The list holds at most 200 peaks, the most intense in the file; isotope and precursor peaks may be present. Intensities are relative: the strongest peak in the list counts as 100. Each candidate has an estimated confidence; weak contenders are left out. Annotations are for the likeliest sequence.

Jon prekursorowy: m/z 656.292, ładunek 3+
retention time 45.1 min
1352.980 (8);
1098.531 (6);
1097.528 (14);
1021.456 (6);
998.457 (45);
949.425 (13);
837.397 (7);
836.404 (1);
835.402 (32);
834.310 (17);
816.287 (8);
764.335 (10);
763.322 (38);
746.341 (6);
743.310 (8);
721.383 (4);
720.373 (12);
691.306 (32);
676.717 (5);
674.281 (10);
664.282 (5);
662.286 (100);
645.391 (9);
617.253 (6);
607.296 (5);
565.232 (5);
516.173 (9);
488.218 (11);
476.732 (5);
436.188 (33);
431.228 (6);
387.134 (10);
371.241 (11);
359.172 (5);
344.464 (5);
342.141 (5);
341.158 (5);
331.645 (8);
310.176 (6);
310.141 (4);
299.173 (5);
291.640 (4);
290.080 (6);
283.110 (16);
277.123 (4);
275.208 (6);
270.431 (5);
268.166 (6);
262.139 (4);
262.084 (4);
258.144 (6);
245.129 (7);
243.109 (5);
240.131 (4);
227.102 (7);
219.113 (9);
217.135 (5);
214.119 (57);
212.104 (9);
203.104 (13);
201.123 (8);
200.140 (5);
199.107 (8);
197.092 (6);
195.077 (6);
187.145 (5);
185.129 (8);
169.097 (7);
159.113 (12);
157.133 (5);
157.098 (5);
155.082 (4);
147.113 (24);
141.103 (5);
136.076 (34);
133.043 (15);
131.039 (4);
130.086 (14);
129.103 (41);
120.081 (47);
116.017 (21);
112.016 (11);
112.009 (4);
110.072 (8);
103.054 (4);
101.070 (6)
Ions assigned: F immonium 120.08, y1-H2O 129.10, y1-NH3 130.09, C(cam) immonium 133.04, y1 147.11, b2-NH3 195.08, b2 212.10, y2-H2O 258.14, y5(2+) 331.65, b3-H2O 341.16, b3-NH3 342.14, b3 359.17, int PEC[+57.0215] 387.13, y3 436.19, b4 488.22, int PEC[+57.0215]E 516.17, y4 565.23, b5 617.25, y5 662.29, b6 674.28, y6 763.32, b7-H2O 816.29, b7 834.31, y8 949.43
Best match: NPFEEGC[+57.0215]IASVTPEC[+57.0215]EK (0.99)
Mods: carbamidomethylation on C7 and carbamidomethylation on C15 | Matched intensity: 43% | Bonds covered: 12 of 16 | Protein: Oligoendopeptidase F (TPE_0617, S5ZYI4) | Protein positions: 550-566 | Stretches of unproven order: N1-P2, I8-A9, S10-V11, C15-E16

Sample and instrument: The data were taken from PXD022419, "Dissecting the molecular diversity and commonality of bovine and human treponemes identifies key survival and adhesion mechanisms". The sample: organism: Treponema pedis; material: cell pellet. Digestion enzyme: trypsin. What were the spectra measured on? Q Exactive.